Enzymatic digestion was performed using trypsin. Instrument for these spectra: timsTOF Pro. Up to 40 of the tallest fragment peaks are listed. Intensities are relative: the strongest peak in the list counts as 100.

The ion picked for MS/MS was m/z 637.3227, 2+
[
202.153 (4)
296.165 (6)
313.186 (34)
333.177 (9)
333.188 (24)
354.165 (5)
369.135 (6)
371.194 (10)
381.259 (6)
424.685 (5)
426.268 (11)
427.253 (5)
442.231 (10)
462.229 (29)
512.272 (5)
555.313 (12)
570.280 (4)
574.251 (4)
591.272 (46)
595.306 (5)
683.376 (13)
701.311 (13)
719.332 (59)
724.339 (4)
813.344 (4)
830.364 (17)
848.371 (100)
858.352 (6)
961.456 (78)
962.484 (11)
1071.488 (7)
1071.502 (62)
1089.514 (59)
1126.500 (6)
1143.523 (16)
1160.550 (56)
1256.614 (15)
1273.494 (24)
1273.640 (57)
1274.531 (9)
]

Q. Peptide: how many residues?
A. Number of residues: 11.

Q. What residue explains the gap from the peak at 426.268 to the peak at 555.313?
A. That is a gap of 129.045, so it matches glutamate (E) (residue mass 129.043).

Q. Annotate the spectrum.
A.
| m/z | ion |
|---|---|
| 313.186 | b_3 |
| 333.188 | y_3 |
| 371.194 | QLE internal |
| 424.685 | y_7++ |
| 426.268 | b_4 |
| 442.231 | AQLE internal |
| 462.229 | y_4 |
| 555.313 | b_5 |
| 574.251 | y_5-NH3 |
| 591.272 | y_5 |
| 683.376 | b_6 |
| 719.332 | y_6 |
| 830.364 | y_7-H2O |
| 848.371 | y_7 |
| 961.456 | y_8 |
| 1071.502 | y_9-H2O |
| 1089.514 | y_9 |
| 1143.523 | y_10-NH3 |
| 1160.550 | y_10 |
| 1273.640 | prec |

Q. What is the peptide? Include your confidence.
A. IAQLEQEESAR
Estimated confidence: almost certain, 99%

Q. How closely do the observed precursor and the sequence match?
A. Theory gives m/z 637.3228; the error is then -0.1 ppm.

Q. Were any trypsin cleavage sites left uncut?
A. None were missed.

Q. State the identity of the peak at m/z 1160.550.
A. It is y_10 at m/z 1160.550: the last 10 residues (AQLEQEESAR), charge 1+.

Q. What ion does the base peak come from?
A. You are looking at y_7 at m/z 848.371, which corresponds to the last 7 residues (EQEESAR), charge 1+.